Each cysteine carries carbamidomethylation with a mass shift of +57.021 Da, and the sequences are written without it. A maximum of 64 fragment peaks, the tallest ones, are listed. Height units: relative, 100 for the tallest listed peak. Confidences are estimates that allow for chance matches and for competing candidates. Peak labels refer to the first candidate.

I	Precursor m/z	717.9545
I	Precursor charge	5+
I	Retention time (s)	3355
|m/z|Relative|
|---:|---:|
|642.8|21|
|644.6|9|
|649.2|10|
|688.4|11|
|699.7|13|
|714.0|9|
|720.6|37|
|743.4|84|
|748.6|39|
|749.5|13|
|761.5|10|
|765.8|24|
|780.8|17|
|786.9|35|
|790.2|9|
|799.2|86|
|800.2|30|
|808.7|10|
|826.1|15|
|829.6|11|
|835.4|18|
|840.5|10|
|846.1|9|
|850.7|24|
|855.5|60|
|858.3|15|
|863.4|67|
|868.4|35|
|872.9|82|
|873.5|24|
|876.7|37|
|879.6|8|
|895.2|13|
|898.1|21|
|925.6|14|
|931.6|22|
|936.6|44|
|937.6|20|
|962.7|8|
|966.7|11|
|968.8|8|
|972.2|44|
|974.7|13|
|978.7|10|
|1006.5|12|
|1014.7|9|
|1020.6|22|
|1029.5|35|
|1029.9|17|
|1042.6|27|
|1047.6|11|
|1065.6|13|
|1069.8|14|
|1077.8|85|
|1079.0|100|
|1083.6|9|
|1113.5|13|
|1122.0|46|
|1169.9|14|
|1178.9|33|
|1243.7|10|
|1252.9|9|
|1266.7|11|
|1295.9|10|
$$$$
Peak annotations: 936.6 y15^2+, 972.2 y16^2+, 1029.5 y17^2+, 1077.8 y18^2+, 1122.0 y19^2+, 1178.9 y20^2+, 1295.9 y22^2+, 1083.6 b10, 1266.7 y10-NH3, 799.2 y6-H2O or y13^2+
What it could be: {"VADLEHETTSFNSPDAFKISIPVRNNYMYAR": "90%"}
Mods: none
Elemental formula: C159H241N43O50S
Matched intensity: 25%
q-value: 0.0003
Protein match: Neuronal pentraxin receptor (NPTXR, A0A6J0T3U3)
Location: 283-313
Species: Pogona vitticeps
Neutral mass: 3584.736 Da

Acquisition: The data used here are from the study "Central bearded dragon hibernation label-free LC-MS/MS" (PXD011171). organism=Pogona vitticeps. Protein digestion was performed with trypsin. Instrument for these spectra: Orbitrap Fusion Lumos. Fragment tolerance: 0.5 m/z.